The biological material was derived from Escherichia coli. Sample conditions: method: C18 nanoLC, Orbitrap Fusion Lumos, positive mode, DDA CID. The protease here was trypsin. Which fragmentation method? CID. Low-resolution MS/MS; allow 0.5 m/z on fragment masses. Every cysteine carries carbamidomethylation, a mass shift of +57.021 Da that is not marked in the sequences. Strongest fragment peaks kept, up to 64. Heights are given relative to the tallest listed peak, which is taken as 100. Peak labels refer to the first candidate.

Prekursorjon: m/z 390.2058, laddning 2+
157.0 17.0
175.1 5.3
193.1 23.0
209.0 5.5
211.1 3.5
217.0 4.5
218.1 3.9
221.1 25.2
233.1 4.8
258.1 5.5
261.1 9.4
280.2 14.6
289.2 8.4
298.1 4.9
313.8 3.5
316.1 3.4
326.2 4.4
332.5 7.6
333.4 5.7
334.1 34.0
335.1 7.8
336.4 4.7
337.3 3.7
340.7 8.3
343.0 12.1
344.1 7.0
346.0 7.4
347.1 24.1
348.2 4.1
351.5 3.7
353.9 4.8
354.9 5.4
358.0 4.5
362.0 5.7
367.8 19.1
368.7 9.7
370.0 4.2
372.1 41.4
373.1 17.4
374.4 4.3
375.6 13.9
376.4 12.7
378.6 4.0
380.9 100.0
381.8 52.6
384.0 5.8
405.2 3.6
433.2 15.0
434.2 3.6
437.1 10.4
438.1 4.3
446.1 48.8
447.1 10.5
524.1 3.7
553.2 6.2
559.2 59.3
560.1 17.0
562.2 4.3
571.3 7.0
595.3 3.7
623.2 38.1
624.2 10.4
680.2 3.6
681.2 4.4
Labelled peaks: {"y1-H2O+": 157.0, "y1+": 175.1, "a2+": 193.1, "b2+": 221.1, "y5++": 280.2, "b3-H2O+": 316.1, "b3+": 334.1, "y3+": 347.1, "precursor-H2O++": 380.9, "a4+": 405.2, "b4+": 433.2, "b4+ iso1": 434.2, "y4+": 446.1, "y4+ iso1": 447.1, "y5+": 559.2, "y5+ iso1": 560.1}
Top hit: GYLVDGR, probable, 95%
Chemical formula: C34H54N10O11
Matched intensity: 48%
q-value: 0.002
Source protein: Mannosyl-D-glycerate transport/metabolism system repressor MngR (mngR, P13669)
Location: 208-214
Organism: Escherichia coli
Order not shown by the fragments: G1-Y2, D5-G6